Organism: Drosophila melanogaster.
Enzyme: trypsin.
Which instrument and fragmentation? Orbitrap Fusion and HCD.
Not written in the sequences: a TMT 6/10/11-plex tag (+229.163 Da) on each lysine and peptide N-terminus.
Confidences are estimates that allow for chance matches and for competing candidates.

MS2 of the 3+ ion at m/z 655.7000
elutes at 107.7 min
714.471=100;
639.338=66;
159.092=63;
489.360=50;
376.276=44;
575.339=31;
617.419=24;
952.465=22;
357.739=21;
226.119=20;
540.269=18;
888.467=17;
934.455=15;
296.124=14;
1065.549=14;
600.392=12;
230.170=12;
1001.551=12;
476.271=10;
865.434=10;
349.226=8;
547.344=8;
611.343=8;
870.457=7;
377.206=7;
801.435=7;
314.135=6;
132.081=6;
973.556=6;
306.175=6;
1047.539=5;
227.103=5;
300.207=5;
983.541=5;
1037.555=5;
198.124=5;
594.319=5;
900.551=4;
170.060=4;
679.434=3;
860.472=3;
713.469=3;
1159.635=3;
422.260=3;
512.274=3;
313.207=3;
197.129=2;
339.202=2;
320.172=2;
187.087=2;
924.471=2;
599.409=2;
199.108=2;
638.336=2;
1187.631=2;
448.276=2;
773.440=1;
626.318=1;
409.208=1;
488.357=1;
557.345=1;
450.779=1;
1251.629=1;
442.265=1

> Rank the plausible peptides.
M[+15.9949]YVPESLWPQIK [0.99]

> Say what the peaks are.
376.276 y1, 489.360 y2, 617.419 y3, 714.471 y4, 357.739 y4(2+), 900.551 y5, 450.779 y5(2+), 377.206 b1, 540.269 b2, 639.338 b3, 865.434 b5, 952.465 b6, 1065.549 b7, 1251.629 b8, 599.409 y3-H2O, 600.392 y3-NH3, 349.226 y4-NH3(2+), 442.265 y5-NH3(2+), 476.271 b2-CH4SO, 575.339 b3-CH4SO, 801.435 b5-CH4SO, 888.467 b6-CH4SO, 934.455 b6-H2O, 1001.551 b7-CH4SO, 1047.539 b7-H2O, 1187.631 b8-CH4SO, 512.274 a2, 611.343 a3, 924.471 a6, 1037.555 a7, 197.129 internal VP, 198.124 internal PQ-CO, 199.108 internal PE-CO, 226.119 internal PQ, 227.103 internal PE, 296.124 internal PES-H2O, 314.135 internal PES, 339.202 internal PQI, 159.092 Imm-W, 230.170 cleaved tag

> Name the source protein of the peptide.
Multifunctional fusion protein (P5CDh1, Q8T3P0), residues 365 to 376.

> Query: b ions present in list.
b1, b2, b3, b5, b6, b7 and b8.

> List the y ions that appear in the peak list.
y1, y2, y3, y4 and y5.